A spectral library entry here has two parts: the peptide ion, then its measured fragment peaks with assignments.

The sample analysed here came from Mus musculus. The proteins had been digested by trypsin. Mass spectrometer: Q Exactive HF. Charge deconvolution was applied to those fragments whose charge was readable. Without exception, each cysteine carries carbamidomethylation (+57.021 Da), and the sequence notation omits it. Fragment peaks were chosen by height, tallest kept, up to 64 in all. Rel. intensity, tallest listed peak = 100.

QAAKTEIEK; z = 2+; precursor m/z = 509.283
• 101.071 → 6 (a(1))
• 102.056 → 9 (imm(E))
• 102.451 → 2
• 103.243 → 2
• 104.166 → 6
• 104.742 → 2
• 110.072 → 38
• 114.575 → 3
• 118.520 → 4
• 129.102 → 100 (y(1)-H2O)
• 130.086 → 30 (y(1)-NH3)
• 134.787 → 2
• 135.519 → 2
• 136.055 → 4
• 136.076 → 12
• 142.348 → 3
• 143.118 → 2
• 146.075 → 3
• 147.113 → 47 (y(1))
• 148.567 → 2
• 154.097 → 5
• 155.081 → 8
• 157.375 → 3
• 157.791 → 3
• 169.532 → 3
• 171.113 → 6
• 172.108 → 11 (a(2))
• 173.129 → 20
• 175.119 → 8
• 182.092 → 3 (b(2)-H2O)
• 189.289 → 3
• 191.896 → 2
• 197.619 → 3
• 200.103 → 5 (b(2))
• 200.139 → 5
• 222.693 → 3
• 230.162 → 3
• 230.169 → 19
• 231.098 → 3
• 240.135 → 5
• 243.134 → 4
• 253.130 → 4 (b(3)-H2O)
• 258.145 → 20 (y(2)-H2O)
• 266.667 → 3
• 276.155 → 17 (y(2))
• 300.194 → 2
• 303.923 → 4
• 329.227 → 3
• 367.035 → 3
• 375.680 → 3
• 384.684 → 5
• 389.239 → 3 (y(3))
• 483.258 → 3 (b(5)-NH3)
• 500.277 → 35
• 572.480 → 3
• 611.314 → 3 (b(6)-H2O)
• 611.630 → 3
• 619.330 → 18 (y(5))
• 650.136 → 3
• 747.427 → 5 (y(6))
• 846.725 → 3
• 898.465 → 3
• 1000.529 → 35
• 1056.782 → 3
Certainty: 0.99